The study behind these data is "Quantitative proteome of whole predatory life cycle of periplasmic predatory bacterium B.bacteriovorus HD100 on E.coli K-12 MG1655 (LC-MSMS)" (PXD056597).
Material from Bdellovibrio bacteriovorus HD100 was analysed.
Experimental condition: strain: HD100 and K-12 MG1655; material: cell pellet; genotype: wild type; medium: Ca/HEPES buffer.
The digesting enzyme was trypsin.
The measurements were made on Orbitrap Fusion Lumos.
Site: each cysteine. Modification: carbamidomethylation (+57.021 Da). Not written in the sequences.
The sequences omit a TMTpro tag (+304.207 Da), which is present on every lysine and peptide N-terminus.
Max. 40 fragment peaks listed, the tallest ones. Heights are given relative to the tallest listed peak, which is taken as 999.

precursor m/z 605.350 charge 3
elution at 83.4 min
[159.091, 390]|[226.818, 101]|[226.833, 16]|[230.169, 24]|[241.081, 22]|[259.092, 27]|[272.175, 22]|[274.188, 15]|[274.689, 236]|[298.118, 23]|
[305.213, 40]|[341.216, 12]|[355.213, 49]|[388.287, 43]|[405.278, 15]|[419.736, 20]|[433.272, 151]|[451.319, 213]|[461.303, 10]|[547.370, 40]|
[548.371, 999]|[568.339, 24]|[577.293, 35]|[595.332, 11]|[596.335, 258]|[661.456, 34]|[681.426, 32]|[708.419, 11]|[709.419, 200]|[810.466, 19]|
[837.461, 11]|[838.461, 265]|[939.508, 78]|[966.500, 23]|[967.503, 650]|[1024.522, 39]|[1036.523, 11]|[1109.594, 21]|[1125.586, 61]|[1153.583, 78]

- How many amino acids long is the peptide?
  Residues: 9.

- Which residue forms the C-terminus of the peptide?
  Lysine (K).

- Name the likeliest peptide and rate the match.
  QYLEEWIPK (0.99)

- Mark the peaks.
  548.371 is y2, 967.503 is b5, 159.091 is imm(W), 838.461 is b4, 596.335 is b2, 274.689 is y2 2+, 451.319 is y1, 709.419 is b3, 433.272 is b1, 1153.583 is b6, 939.508 is a5, 1125.586 is a6, 305.213 is whole tag, 661.456 is y3, 681.426 is a3, 259.092 is int(EE), 568.339 is a2, 241.081 is int(EE-H2O), 810.466 is a4, 405.278 is a1

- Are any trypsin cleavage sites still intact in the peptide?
  Missed cleavages: none.

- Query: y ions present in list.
  y1, y2 and y3.

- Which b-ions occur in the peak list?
  b1, b2, b3, b4, b5 and b6.